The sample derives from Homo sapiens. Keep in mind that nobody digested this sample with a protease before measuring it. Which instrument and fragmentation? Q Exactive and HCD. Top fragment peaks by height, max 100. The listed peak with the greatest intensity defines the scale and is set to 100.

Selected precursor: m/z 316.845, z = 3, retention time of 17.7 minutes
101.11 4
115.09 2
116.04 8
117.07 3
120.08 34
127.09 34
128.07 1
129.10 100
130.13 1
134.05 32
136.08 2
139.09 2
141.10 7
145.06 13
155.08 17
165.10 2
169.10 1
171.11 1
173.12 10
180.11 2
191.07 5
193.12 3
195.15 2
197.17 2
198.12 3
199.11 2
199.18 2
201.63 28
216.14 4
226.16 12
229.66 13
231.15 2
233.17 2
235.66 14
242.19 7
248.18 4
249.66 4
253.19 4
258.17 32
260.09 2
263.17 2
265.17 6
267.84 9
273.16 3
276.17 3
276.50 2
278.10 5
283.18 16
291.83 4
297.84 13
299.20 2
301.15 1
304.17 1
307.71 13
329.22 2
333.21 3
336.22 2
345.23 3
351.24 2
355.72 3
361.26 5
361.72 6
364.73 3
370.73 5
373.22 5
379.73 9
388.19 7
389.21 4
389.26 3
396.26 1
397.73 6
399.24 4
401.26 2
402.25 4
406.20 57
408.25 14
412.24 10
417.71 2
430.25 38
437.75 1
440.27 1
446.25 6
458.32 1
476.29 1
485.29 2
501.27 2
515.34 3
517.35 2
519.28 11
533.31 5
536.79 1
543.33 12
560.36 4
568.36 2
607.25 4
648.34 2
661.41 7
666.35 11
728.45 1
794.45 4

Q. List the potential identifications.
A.
  GPKFLKSGD [0.99]

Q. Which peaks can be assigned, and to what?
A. 134.05 y1, 191.07 y2, 278.10 y3, 406.20 y4, 519.28 y5, 666.35 y6, 794.45 y7, 397.73 y7++, 446.25 y8++, 297.84 y8+++, 155.08 b2, 283.18 b3, 430.25 b4, 543.33 b5, 336.22 b6++, 379.73 b7++, 408.25 b8++, 116.04 y1-H2O, 260.09 y3-H2O, 388.19 y4-H2O, 501.27 y5-H2O, 648.34 y6-H2O, 389.21 y7-NH3++, 265.17 b3-H2O, 412.24 b4-H2O, 263.17 b5-H2O++, 370.73 b7-H2O++, 399.24 b8-H2O++, 127.09 a2, 402.25 a4, 515.34 a5, 117.07 internal SG-CO, 145.06 internal SG, 198.12 internal KS-H2O, 216.14 internal KS, 226.16 internal PK, 242.19 internal LK, 248.18 internal KF-CO, 273.16 internal KSG, 276.17 internal KF, 329.22 internal LKS, 389.26 internal KFL, 476.29 internal FLKS, 517.35 internal KFLK, 101.11 imm K, 120.08 imm F